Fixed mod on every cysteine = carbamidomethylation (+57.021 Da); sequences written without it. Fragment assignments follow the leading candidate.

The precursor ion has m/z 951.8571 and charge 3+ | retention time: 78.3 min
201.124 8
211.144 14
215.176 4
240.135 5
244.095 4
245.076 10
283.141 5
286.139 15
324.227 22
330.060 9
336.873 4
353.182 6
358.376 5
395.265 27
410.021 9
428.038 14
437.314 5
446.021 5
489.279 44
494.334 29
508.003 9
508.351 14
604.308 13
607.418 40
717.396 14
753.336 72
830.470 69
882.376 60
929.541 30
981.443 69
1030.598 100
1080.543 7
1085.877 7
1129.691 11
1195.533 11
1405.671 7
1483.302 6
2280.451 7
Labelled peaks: y5 489.279 | y6 +D 604.308 | y7 +I 717.396 | y8 +I 830.470 | y9 +V 929.541 | y10 +T 1030.598 | b2 +LP 211.144 | b3 +L 324.227 | b4 +I 437.314 | b5 +A 508.351 | b6 +V 607.418 | internal VT 201.124 | internal DAV 286.139 | internal PLIA 395.265 | internal PLIAV 494.334
Peptide: LPLIAVPTTAGTGSETTNVTVIIDAVSGR
Est. probability: 90%
Mods: none
Elemental formula: C124H213N33O43
Calculated monoisotopic mass: 2852.5495 Da
Explained intensity: 56%
Bond coverage: 11 of 28
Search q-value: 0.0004
Stretches of unproven order: L1-P2, P7-V19, A25-R29

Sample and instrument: Digestion: trypsin.